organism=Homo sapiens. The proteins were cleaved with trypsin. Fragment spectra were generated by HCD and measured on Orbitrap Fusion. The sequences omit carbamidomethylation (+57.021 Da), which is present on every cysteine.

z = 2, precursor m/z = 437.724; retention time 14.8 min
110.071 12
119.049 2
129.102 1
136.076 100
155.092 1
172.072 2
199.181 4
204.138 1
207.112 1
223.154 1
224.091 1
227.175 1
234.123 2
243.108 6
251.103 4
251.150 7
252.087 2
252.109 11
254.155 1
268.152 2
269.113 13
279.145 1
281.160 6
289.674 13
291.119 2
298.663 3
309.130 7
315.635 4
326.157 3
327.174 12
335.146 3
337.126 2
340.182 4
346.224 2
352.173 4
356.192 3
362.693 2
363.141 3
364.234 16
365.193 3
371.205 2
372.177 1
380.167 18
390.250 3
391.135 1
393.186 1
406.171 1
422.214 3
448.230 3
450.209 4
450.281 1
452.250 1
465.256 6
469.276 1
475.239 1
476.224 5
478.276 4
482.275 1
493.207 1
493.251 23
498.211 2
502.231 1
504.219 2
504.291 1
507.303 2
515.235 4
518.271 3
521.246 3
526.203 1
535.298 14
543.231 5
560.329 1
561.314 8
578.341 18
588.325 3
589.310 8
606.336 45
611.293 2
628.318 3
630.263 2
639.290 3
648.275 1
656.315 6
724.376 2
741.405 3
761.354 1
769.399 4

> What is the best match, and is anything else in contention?
  ILHNGAYS (prob. 0.99)

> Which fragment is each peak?
imm(H)	110.071
imm(Y)	136.076
int NG	172.072
a2	199.181
int LH-CO	223.154
b2	227.175
int NGA	243.108
y2-H2O	251.103
int LH	251.150
int HN	252.109
b5 2+	268.152
y2	269.113
int HNG	309.130
y6-H2O 2+	315.635
b3-H2O	346.224
b3	364.234
int LHN	365.193
y7-H2O 2+	372.177
int HNGA	380.167
int NGAY	406.171
int LHNG	422.214
a4	450.281
b4	478.276
y5-H2O	493.207
a5	507.303
b5-NH3	518.271
b5	535.298
a6	578.341
b6-H2O	588.325
b6-NH3	589.310
b6	606.336
y6-H2O	630.263
y6	648.275
a7	741.405
y7	761.354
b7	769.399

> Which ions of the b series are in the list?
b2, b3, b4, b5, b6 and b7.

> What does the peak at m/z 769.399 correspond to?
What appears at m/z 769.399 is b7, namely the first 7 residues (ILHNGAY), charge 1+.